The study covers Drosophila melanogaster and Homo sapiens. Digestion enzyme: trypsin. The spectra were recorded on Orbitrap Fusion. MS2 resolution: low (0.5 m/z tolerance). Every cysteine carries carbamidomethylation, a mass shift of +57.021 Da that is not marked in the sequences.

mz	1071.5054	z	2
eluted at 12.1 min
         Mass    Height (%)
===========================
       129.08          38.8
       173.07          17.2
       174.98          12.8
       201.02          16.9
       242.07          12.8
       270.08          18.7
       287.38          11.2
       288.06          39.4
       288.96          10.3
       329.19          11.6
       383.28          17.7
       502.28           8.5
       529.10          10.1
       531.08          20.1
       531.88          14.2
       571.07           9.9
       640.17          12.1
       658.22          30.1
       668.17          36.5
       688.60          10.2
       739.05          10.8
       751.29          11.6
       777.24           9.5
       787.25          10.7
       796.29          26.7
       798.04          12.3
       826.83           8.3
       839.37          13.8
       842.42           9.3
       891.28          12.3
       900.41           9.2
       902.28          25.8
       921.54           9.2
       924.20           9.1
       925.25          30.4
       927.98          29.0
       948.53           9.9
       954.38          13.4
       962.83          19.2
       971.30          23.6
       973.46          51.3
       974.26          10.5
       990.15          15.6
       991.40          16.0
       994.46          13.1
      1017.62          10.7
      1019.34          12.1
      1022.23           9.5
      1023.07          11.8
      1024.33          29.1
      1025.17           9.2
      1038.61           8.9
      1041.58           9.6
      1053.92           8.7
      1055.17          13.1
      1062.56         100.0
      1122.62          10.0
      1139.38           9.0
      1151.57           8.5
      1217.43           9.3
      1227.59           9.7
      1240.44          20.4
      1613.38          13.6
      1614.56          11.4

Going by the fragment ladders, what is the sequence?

The neutral mass is 2140.996 Da for the 2+ precursor at m/z 1071.5054.

y series, C-terminal residue first, counted from water plus a proton (19.018):
y1 174.98: +155.96 = R
y(n) 531.08: +356.10 = a gap of unknown composition
y(n) 668.17: +137.09 = H
y(n) 796.29: +128.12 = K/Q
y(n) 925.25: +128.96 = E
y(n) 1024.33: +99.08 = V
y(n) 1139.38: +115.05 = D
y(n) 1240.44: +101.06 = T
Last y -> MH+ (whole peptide): 901.56 = a gap of unknown composition

The b ions, taken from the N-terminus, build up from a proton (1.007):
b2 201.02: +200.01 = a gap that may be A + E, or L/I + S, or T + V (this step gives no order)
b3 288.06: +87.04 = S
b5 529.10: +241.04 = a gap that may be K/Q + L/I (this step gives no order)
b6 658.22: +129.12 = E
b7 787.25: +129.03 = E
b8 902.28: +115.03 = D
b(n) 1217.43: +315.15 = a gap that may be E + W (this step gives no order)

Combined: [200.01 Da]S[241.04 Da]EEDTDVE(K/Q)H[356.10 Da]R. These steps give only the mass of each gap.

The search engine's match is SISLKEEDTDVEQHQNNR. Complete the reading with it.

SI accounts for the 200.01 gap (calc. 200.116).
LK accounts for the 241.04 gap (calc. 241.179).
QNN accounts for the 356.10 gap (calc. 356.144).
Total: 2140.999 Da calculated, 2140.996 Da from the precursor.

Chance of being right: 99%
Fragment matches:
- a2, 173.07
- y1, 174.98
- b2, 201.02
- b3-18, 270.08
- b3, 288.06
- b9^2+, 502.28
- b5, 529.10
- y4, 531.08
- b6-18, 640.17
- b6, 658.22
- y5, 668.17
- b7, 787.25
- y6, 796.29
- b8, 902.28
- y7, 925.25
- y15^2+, 927.98
- y16^2+, 971.30
- y8, 1024.33
- y8 iso1, 1025.17
- prec-18^2+, 1062.56
- y9, 1139.38
- b11, 1217.43
- y10, 1240.44